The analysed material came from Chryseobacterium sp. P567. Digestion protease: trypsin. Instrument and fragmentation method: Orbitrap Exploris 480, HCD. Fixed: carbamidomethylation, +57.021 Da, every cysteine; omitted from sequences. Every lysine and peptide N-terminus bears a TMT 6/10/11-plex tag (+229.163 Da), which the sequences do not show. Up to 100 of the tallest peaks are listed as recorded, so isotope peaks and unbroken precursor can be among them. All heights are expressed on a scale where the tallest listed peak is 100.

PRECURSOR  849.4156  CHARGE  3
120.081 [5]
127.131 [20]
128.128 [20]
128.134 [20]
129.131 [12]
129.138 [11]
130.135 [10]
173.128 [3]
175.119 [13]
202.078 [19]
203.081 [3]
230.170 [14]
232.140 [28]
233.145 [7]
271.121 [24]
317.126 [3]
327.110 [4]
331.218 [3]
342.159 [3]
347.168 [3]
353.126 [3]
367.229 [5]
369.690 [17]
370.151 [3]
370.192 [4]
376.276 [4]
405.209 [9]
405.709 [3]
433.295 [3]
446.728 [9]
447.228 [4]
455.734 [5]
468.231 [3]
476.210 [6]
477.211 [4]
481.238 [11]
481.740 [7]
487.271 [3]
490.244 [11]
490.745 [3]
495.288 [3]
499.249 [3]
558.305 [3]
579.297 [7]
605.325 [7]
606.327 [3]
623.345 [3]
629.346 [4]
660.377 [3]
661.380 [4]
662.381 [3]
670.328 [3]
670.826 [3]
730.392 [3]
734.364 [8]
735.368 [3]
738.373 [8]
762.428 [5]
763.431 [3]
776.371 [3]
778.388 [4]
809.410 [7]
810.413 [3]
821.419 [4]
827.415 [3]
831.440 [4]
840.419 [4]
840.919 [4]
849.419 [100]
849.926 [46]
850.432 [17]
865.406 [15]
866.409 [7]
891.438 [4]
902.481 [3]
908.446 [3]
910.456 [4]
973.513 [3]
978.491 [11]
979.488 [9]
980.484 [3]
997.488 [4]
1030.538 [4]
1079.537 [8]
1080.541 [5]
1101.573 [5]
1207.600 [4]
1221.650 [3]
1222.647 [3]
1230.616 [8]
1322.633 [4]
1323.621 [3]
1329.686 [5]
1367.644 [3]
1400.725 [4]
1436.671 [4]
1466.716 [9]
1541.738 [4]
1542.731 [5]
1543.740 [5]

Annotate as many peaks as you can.
reporter ion: 127.131
reporter ion: 128.128
reporter ion: 128.134
reporter ion: 129.131
reporter ion: 129.138
reporter ion: 130.135
y1: 175.119
whole tag: 230.170
b1: 367.229
b4++: 369.690
b4++ M+1: 370.192
b5++: 405.209
b5++ M+1: 405.709
b6-H2O++: 446.728
b6-H2O++ M+1: 447.228
b6++: 455.734
y8-NH3++: 481.238
y8-NH3++ M+1: 481.740
b7-H2O++: 490.244
b7-H2O++ M+1: 490.745
b2: 495.288
b7++: 499.249
y5: 605.325
y5 M+1: 606.327
b3: 623.345
b10++: 670.328
b10++ M+1: 670.826
y6: 734.364
y6 M+1: 735.368
b4: 738.373
b12-NH3++: 776.371
b5: 809.410
b5 M+1: 810.413
parent+++: 849.419
y7: 865.406
y7 M+1: 866.409
b6: 910.456
y8: 978.491
y8 M+1: 979.488
y8 M+2: 980.484
b7: 997.488
y9: 1079.537
y9 M+1: 1080.541
y10: 1207.600
y11: 1322.633
y12: 1436.671

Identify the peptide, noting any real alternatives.
#1 HQQDATSLNDQTLMETTLDR: 99%

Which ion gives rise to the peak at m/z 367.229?
Ion: b1. m/z: 367.229. Corresponds to the first residue (H), charge 1+.